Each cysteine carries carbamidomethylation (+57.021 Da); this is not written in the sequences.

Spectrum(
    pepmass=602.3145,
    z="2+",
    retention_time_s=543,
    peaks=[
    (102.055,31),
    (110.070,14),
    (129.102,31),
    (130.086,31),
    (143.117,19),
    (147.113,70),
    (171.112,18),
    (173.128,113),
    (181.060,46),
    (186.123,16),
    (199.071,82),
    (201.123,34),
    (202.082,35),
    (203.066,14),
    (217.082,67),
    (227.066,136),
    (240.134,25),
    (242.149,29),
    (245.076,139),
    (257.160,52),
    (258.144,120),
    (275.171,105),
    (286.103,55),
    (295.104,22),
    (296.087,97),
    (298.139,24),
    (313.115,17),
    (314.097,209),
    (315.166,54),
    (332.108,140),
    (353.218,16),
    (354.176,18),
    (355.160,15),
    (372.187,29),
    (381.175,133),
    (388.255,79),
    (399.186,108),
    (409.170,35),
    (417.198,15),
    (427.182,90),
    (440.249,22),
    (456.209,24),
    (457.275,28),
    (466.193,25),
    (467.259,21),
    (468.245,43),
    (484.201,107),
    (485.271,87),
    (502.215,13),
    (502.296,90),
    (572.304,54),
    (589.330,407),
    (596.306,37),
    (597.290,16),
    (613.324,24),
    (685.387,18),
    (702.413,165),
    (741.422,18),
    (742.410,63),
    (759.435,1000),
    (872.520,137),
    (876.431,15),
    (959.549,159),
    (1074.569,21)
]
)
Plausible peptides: {"DSELGLATAAQK": "likely, 75%"}
Annotation: y1 at 147.11, y2 at 275.17, y6 at 589.33, y7 at 702.41, y8 at 759.44, y9 at 872.52, b2 at 203.07, b3 at 332.11, b5 at 502.22, y1-H2O at 129.10, y1-NH3 at 130.09, y2-H2O at 257.16, y2-NH3 at 258.14, y6-NH3 at 572.30, y7-NH3 at 685.39, y8-H2O at 741.42, y8-NH3 at 742.41, b3-H2O at 314.10, b4-H2O at 427.18, b5-H2O at 484.20, b6-H2O at 597.29, internal-LG-CO at 143.12, internal-LG at 171.11, internal-SE-H2O at 199.07, internal-SE at 217.08, internal-GLA at 242.15, internal-ATAA at 315.17, internal-TAAQ at 372.19, Imm-E at 102.06

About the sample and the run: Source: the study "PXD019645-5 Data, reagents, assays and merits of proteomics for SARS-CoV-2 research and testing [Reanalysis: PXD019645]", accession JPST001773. The peptides result from digestion with trypsin. Data were collected on Orbitrap Fusion Lumos.